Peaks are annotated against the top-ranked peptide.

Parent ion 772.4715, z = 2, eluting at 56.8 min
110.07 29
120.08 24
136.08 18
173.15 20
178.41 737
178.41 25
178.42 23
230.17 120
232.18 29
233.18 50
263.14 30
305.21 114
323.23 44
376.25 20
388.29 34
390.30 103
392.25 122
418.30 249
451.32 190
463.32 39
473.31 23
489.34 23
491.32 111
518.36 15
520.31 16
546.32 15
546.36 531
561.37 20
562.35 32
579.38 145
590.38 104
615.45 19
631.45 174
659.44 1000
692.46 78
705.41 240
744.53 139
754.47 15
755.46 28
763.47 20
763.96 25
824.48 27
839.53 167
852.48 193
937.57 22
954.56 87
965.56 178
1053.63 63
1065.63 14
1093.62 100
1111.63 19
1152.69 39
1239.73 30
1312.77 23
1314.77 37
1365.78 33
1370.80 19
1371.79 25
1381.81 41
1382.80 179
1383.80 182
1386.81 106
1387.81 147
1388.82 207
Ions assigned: immonium F 120.08, whole tag 305.21, b1 392.25, y1 451.32, a2 463.32, b2-18 473.31, b2 491.32, y2-18 561.37, y2-17 562.35, y2 579.38, b3 590.38, y3 692.46, b4 705.41, parent-18^2 763.47, parent-17^2 763.96, a5 824.48, y4 839.53, b5 852.48, a6 937.57, y5 954.56, b6 965.56, y6 1053.63, a7 1065.63, b7 1093.62, y7 1152.69
Potential peptides:
#1 (tmtpro)-SVVDFIQK(tmtpro) - 0.99
PTMs: a TMTpro tag on the N-terminus and a TMTpro tag on K8 | Chemical formula: C59[13C]14H120N12[15N]4O19 | Monoisotopic mass: 1542.9267 Da | Mass error: +1.1 ppm | Explained intensity: 32% | Backbone bonds with an ion: 7 of 7 | From protein: Carboxypeptidase A4 (CPA4, Q9UI42) | Position in protein: 290-297 | Species: Homo sapiens | Neutral mass: 1542.928 Da

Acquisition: Derived from Homo sapiens. Recorded for this sample: strain: HCT116; material: cell lysate; extract: soluble fraction after 48-58 °C heat gradient; multiplexed treatments: water control, O-acetyl-ADP-ribose, ADP-ribose, nicotinamide, NAD, AMP (1 mM each). Protease: trypsin. Precursors were fragmented using HCD; instrument: Orbitrap Fusion Lumos.